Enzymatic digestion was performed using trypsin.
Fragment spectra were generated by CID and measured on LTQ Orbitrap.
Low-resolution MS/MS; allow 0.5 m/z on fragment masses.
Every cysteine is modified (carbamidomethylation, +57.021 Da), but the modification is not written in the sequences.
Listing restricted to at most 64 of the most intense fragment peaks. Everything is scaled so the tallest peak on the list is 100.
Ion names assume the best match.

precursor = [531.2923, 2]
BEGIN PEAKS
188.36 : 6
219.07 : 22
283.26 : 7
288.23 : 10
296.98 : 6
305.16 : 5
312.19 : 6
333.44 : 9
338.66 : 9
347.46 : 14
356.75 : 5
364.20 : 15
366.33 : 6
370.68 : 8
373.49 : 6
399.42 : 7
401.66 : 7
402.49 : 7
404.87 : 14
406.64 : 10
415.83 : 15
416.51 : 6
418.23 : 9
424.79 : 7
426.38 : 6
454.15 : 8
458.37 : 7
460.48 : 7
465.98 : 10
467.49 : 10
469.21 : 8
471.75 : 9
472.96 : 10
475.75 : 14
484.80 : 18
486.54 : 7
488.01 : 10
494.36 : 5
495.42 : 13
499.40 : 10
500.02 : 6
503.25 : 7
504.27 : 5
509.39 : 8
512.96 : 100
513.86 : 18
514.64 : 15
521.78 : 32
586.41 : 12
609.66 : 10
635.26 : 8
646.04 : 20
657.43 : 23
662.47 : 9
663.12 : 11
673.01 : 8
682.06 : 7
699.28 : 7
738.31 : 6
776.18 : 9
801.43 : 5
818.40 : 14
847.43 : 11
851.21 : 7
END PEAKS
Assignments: y2 +IR (288.23), y5 +GLQ (586.41), y6 +A (657.43), b2 +AF (219.07), b4 +DA (404.87), b7 +AGL (646.04)
Candidates: {"AFDAAGLQIR": "high, 98%"}
Formula: C47H76N14O14; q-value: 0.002; Neutral mass: 1060.570 Da; Order not shown by the fragments: A1-F2, D3-A4, G6-L7, I9-R10